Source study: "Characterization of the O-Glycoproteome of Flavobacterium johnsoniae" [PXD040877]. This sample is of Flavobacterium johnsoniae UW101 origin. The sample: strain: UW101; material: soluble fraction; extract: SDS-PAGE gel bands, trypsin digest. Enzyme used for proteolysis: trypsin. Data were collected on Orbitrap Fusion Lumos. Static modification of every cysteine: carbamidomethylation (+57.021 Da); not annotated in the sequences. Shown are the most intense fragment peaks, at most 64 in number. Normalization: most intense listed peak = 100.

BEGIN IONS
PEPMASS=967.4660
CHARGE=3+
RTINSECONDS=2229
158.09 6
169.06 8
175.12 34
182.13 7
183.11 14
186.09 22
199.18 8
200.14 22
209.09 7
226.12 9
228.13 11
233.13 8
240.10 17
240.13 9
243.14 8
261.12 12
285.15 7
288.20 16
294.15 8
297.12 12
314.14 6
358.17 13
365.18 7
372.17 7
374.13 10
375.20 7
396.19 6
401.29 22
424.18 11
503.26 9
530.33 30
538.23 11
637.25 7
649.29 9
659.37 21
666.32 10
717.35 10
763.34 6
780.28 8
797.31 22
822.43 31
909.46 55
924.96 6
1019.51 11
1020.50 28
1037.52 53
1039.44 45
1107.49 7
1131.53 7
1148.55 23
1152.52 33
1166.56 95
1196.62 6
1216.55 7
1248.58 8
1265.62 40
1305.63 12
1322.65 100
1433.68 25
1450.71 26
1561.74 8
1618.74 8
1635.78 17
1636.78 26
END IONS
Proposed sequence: KNPYYNSGDLIGQQGVEQSYEEILR, probability 99%
Mods: none
Chemical formula: C127H194N34O44
Bond coverage: 16 of 24
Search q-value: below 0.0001
Protein match: Peptidoglycan glycosyltransferase (Fjoh_1455, A5FJX5)
Residues: 168-192
Protein's organism: Flavobacterium johnsoniae
Stretches of unproven order: K1-N2, P3-Y4, N6-D9, G12-G15
Peak labels: 158.09 is y1-NH3, 175.12 is y1, 186.09 is int GQ, 226.12 is b2-NH3, 233.13 is int PY-CO, 243.14 is b2, 261.12 is int PY, 285.15 is int QGV, 288.20 is y2, 314.14 is int GQQ, 372.17 is int EEI, 374.13 is int NSGD, 401.29 is y3, 424.18 is int PYY, 503.26 is b4, 530.33 is y4, 538.23 is int NPYY, 649.29 is b5-NH3, 659.37 is y5, 666.32 is b5, 717.35 is y12-NH3²⁺, 763.34 is b6-NH3, 822.43 is y6, 909.46 is y7, 1019.51 is y8-H2O, 1020.50 is y8-NH3, 1037.52 is y8, 1039.44 is b9, 1148.55 is y9-H2O, 1152.52 is b10, 1166.56 is y9, 1248.58 is b11-NH3, 1265.62 is b11, 1433.68 is b13-NH3, 1450.71 is p²⁺, 1561.74 is b14-NH3, 1618.74 is b15-NH3, 1635.78 is b15, 1636.78 is b15+i